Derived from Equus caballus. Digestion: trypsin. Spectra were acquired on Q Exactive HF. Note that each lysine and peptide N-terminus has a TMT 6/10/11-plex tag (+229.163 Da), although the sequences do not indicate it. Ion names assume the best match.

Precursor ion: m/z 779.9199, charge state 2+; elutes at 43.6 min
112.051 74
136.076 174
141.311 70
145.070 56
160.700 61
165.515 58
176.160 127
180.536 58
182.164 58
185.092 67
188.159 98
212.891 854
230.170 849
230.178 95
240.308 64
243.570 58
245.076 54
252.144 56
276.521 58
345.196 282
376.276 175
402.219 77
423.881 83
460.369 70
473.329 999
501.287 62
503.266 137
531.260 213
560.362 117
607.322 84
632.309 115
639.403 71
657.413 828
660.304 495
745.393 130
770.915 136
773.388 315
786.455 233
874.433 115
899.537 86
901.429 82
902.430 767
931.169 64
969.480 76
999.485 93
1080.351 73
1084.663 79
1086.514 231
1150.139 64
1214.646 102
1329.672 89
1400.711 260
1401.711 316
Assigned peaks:
mz,ion
376.276,y1
473.329,y2
560.362,y3
657.413,y4
786.455,y5
899.537,y6
1214.646,y9
345.196,b1
402.219,b2
531.260,b3
660.304,b4
773.388,b5
902.430,b6
999.485,b7
1086.514,b8
639.403,y4-H2O
503.266,a3
632.309,a4
745.393,a5
874.433,a6
770.915,parent-H2O++
185.092,internal PS
230.170,tag ion
Assignment: DGEEIEPSPK [secure]
Modifications: only the fixed ones | Elemental formula: C62[13C]8H113N13[15N]2O24 | Error: -2.5 ppm | Share of listed intensity explained: 66% | Bonds covered: 9 of 9 | Protein: Titin (TTN, A0A5F5PKC5) | Protein's organism: Equus caballus | Observed mass: 1557.825 Da